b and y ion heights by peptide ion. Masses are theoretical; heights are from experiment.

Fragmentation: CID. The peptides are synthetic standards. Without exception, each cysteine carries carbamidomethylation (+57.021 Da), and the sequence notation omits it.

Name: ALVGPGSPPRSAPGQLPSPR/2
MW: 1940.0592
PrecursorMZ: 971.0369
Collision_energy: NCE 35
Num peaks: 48
272.172 12 y2
284.197 9 b3
341.218 51 b4
359.204 36 y3
438.271 62 b5
456.257 339 y4
495.293 50 b6
510.285 25 b11++
569.341 164 y5
582.325 65 b7
583.325 98 y11++
594.330 23 b13++
622.841 4 b14++
631.852 31 y12++
679.377 34 b8
680.378 999 y13++
686.870 20 b15++
697.399 85 y6
723.894 193 y14++
743.412 63 b16++
752.405 44 y15++
754.421 88 y7
776.430 18 b9
800.931 366 y16++
829.442 174 y17++
835.455 76 b18++
851.473 933 y8
878.976 140 y18++
922.510 447 y9
932.531 287 b10
935.518 135 y19++
1009.543 667 y10
1019.563 157 b11
1090.600 356 b12
1165.644 18 y11
1187.653 34 b13
1244.675 80 b14
1262.696 56 y12
1359.749 55 y13
1372.733 224 b15
1446.781 9 y14
1485.817 657 b16
1503.803 4 y15
1582.870 21 b17
1600.855 31 y16
1657.877 7 y17
1669.902 133 b18
1766.955 35 b19

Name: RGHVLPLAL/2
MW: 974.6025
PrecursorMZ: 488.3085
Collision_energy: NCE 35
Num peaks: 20
132.102 1 y1
203.139 47 y2
214.130 4 b2
225.632 2 b4++
282.174 148 b5++
330.701 109 b6++
351.189 15 b3
387.243 495 b7++
410.258 1 y8++
413.276 456 y4
422.761 999 b8++
450.257 76 b4
526.360 63 y5
563.341 764 b5
625.428 4 y6
660.394 8 b6
762.487 4 y7
773.478 119 b7
819.509 1 y8
844.515 53 b8

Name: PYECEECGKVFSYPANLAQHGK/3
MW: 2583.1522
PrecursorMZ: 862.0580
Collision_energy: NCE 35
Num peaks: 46
261.123 43 b2
327.190 33 y6++
341.193 76 y3
384.212 30 y7++
390.166 69 b3
468.257 148 y9++
469.252 85 y4
540.289 191 y5
549.788 152 y10++
550.197 91 b4
577.218 55 b9++
593.304 210 y11++
626.752 152 b10++
653.373 98 y6
679.239 89 b5
700.286 200 b11++
716.373 143 y13++
767.416 172 y7
780.420 115 y14++
808.282 450 b6
825.334 564 b13++
888.946 146 y16++
909.379 64 b15++
935.506 999 y9
953.467 127 y17++
966.401 67 b16++
968.312 183 b7
1017.989 77 y18++
1025.334 91 b8
1058.461 80 b18++
1098.004 129 y19++
1098.569 402 y10
1122.490 88 b19++
1153.429 219 b9
1162.525 352 y20++
1185.601 281 y11
1191.020 138 b20++
1219.531 36 b21++
1244.057 130 y21++
1252.497 46 b10
1332.670 146 y12
1399.566 29 b11
1431.738 24 y13
1486.598 48 b12
1559.833 4 y14
1649.661 62 b13

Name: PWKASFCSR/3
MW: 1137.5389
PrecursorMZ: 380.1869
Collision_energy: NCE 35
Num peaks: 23
175.119 119 y1
206.621 4 b3++
211.594 61 y3++
242.139 112 b4++
262.151 181 y2
284.139 117 b2
285.129 141 y4++
285.655 141 b5++
328.645 35 y5++
364.163 88 y6++
412.234 42 b3
422.182 423 y3
428.211 417 y7++
439.205 90 b7++
483.271 84 b4
521.250 999 y8++
569.250 99 y4
570.303 41 b5
656.282 83 y5
717.372 3 b6
727.319 215 y6
855.414 12 y7
877.403 2 b7

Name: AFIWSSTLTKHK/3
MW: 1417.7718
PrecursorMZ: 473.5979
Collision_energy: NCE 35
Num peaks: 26
147.113 2 y1
219.113 299 b2
257.161 1 y4++
284.172 10 y2
313.703 2 y5++
332.197 85 b3
364.227 6 y6++
407.743 23 y7++
412.267 2 y3
451.259 132 y8++
513.314 5 y4
518.276 24 b4
544.298 517 y9++
600.840 999 y10++
605.308 8 b5
626.398 3 y5
636.840 9 b11++
674.375 85 y11++
692.340 1 b6
727.446 1 y6
793.388 1 b7
814.478 2 y7
901.510 2 y8
906.472 1 b8
1007.520 1 b9
1135.615 1 b10

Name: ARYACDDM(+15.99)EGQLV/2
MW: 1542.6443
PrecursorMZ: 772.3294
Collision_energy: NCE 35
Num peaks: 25
231.170 17 y2
359.229 6 y3
369.155 1 b6++
391.209 11 b3
416.250 12 y4
462.246 32 b4
500.187 6 b8++
545.293 14 y5
564.708 29 b9++
622.277 47 b5
657.248 394 b11++
692.328 56 y6
713.790 999 b12++
737.304 63 b6
807.355 5 y7
852.331 29 b7
922.382 15 y8
999.366 31 b8
1082.413 38 y9
1128.408 50 b9
1153.450 10 y10
1185.430 22 b10
1313.489 126 b11
1316.513 21 y11
1426.573 2 b12